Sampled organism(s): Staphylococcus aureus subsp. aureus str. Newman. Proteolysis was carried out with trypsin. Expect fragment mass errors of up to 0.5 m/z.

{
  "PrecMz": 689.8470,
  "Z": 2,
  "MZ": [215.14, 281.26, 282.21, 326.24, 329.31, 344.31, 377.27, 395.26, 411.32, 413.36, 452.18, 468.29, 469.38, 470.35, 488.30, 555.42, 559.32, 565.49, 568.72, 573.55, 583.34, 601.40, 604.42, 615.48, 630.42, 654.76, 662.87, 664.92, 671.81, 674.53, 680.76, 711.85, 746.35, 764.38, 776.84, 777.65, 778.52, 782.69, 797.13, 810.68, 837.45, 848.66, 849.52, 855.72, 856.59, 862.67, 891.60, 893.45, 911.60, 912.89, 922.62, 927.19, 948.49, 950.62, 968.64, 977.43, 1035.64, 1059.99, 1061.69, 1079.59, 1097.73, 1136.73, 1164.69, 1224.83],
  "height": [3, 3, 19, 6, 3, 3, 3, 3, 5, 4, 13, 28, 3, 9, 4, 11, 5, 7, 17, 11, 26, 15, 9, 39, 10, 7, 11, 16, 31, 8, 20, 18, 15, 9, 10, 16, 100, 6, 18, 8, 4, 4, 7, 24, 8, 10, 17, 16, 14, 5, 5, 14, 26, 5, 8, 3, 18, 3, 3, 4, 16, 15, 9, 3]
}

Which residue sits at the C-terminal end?
Arginine, i.e. R.

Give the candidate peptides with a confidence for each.
1. ELTSGIYFGEPR(+10) [0.99]

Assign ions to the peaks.
282.21: y2 +PR(+10), 411.32: y3 +E, 468.29: y4 +G, 615.48: y5 +F, 778.52: y6 +Y, 891.60: y7 +I, 948.49: y8 +G, 1035.64: y9 +S, 1136.73: y10 +T, 344.31: b3 +ELT, 488.30: b5 +SG, 601.40: b6 +I, 764.38: b7 +Y, 911.60: b8 +F, 968.64: b9 +G, 1097.73: b10 +E, 326.24: b3-H2O, 413.36: b4-H2O, 470.35: b5-H2O, 583.34: b6-H2O, 950.62: b9-H2O, 1079.59: b10-H2O, 215.14: a2, 469.38: y4 isotope

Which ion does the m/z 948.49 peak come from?
The peak at m/z 948.49 is y8: the last 8 residues (GIYFGEPR), charge 1+.

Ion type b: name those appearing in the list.
b3, b5, b6, b7, b8, b9 and b10.

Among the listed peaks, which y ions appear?
y2, y3, y4, y5, y6, y7, y8, y9 and y10.

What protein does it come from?
3-isopropylmalate dehydrogenase (leuB, P65100), residues 133 to 144.